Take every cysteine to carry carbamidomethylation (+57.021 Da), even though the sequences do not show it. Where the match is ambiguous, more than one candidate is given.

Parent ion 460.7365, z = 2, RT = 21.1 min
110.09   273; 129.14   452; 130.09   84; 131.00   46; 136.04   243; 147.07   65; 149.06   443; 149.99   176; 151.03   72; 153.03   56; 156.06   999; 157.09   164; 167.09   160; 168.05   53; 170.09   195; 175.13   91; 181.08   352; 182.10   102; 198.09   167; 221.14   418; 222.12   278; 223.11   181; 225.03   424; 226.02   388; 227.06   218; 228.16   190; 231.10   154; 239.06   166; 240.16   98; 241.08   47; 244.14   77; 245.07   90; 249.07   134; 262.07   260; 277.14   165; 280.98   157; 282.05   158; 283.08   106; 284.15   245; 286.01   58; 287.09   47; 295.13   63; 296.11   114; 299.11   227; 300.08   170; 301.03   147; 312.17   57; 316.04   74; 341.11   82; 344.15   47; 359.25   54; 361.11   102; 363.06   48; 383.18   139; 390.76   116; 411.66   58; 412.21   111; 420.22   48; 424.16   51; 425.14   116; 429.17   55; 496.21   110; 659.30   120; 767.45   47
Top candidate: NM(ox)YIVKH (firm, 99%)
Modifications: oxidation on M2; Matched intensity: 26%; Backbone bonds with an ion: 5 of 6; Protein match: Periplasmic oligopeptide-binding protein OppA (oppA, P23843); Taxon: Escherichia coli; Observed mass: 919.458 Da; Order not shown by the fragments: N1-M2
Annotation:
y1+	156.06
imm(H)	110.09
b2+	262.07
y2+	284.15
imm(Y)	136.04
y3+	383.18
y5+	659.30
b3+	425.14
y4+	496.21
b2-NH3+	245.07
b2-H2O+	244.14

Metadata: The sample originates from Escherichia coli. The study compares the proteome of an ancestral methanol-dependent Escherichia coli strain (BW25113 ΔfrmA ΔtpiA expressing mdh, hps and phi) grown on methanol plus pyruvate with that of an evolved synthetic methylotroph grown on methanol alone. Five biological replicate cultures per strain were harvested at mid-exponential phase and analysed by label-free proteomics. Sample conditions: material: cells. Proteins were digested with trypsin. Instrument used: Orbitrap Fusion Lumos. Fragment m/z values are accurate only to about 0.5.